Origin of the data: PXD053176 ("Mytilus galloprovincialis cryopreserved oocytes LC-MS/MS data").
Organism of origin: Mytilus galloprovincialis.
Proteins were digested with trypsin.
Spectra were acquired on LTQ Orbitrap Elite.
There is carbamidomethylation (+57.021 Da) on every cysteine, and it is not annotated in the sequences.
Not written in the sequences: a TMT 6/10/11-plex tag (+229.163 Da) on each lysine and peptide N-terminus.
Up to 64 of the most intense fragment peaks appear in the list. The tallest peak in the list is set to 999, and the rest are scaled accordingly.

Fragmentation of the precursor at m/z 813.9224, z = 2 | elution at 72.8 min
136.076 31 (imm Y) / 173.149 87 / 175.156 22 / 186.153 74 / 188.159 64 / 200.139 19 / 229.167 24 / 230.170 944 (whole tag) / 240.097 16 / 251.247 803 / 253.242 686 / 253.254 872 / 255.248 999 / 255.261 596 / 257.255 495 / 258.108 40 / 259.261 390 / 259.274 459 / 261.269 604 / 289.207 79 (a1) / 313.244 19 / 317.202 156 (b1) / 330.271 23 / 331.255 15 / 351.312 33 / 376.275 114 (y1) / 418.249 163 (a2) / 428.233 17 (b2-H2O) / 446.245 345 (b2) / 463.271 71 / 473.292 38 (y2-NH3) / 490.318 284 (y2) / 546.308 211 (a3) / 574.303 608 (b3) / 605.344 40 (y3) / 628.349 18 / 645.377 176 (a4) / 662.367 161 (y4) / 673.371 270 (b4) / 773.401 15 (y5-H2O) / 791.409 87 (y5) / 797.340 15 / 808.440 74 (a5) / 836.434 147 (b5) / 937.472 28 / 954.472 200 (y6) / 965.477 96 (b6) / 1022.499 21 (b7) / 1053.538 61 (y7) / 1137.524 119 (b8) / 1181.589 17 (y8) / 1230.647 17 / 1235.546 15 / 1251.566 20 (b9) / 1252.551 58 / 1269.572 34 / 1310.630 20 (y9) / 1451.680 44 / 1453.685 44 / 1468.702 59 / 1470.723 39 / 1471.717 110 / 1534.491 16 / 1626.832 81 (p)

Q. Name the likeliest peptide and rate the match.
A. SEQVYEGDNK
Confidence: 99%
Other contenders: none

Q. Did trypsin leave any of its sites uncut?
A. Count: 0.

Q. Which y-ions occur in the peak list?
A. y1, y2, y3, y4, y5, y6, y7, y8 and y9.

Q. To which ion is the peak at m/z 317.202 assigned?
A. Identity of m/z 317.202: b1 - the first residue (S), charge 1+.

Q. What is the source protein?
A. Aminopeptidase (MGAL_10B019629, A0A8B6D196), residues 247 to 256.